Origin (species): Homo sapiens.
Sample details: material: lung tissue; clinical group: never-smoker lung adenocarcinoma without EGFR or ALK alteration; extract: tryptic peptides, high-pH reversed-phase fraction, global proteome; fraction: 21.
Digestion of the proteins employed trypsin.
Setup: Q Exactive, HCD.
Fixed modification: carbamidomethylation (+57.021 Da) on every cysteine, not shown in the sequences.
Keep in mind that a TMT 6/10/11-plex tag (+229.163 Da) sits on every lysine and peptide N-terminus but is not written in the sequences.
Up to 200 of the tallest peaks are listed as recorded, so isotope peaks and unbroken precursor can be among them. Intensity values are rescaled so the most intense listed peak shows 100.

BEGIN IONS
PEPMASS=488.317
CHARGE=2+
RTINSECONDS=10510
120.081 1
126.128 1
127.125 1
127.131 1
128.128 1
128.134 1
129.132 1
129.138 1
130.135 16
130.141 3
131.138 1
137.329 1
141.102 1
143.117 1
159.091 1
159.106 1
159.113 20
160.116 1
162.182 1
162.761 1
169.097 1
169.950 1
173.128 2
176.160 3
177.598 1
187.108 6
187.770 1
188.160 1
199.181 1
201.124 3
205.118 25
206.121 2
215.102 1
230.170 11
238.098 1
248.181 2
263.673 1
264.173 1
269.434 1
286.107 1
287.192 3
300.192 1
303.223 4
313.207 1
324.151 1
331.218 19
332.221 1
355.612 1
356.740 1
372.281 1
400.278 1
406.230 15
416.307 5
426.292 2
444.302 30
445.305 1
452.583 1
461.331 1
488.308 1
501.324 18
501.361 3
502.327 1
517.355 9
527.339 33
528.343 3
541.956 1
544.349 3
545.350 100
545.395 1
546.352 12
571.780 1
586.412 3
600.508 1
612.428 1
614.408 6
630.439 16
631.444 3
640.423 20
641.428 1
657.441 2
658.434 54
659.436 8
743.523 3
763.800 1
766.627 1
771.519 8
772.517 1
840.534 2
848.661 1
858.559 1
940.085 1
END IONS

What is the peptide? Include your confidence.
  TLTLLSV [almost certain, 98%]

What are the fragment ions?
205.118 (y2); 331.218 (b1); 444.302 (b2); 545.350 (b3); 658.434 (b4); 771.519 (b5); 187.108 (y2-H2O); 300.192 (y3-H2O); 426.292 (b2-H2O); 527.339 (b3-H2O); 640.423 (b4-H2O); 840.534 (b6-H2O); 303.223 (a1); 416.307 (a2); 517.355 (a3); 630.439 (a4); 743.523 (a5); 173.128 (int LS-CO); 201.124 (int LS); 230.170 (cleaved tag); 126.128 (reporter); 127.125 (reporter); 127.131 (reporter); 128.128 (reporter); 128.134 (reporter); 129.132 (reporter); 129.138 (reporter); 130.135 (reporter); 130.141 (reporter); 131.138 (reporter); 206.121 (y2 13C); 332.221 (b1 13C); 445.305 (b2 13C); 528.343 (b3-H2O 13C); 546.352 (b3 13C); 631.444 (a4 13C); 641.428 (b4-H2O 13C); 659.436 (b4 13C); 772.517 (b5 13C)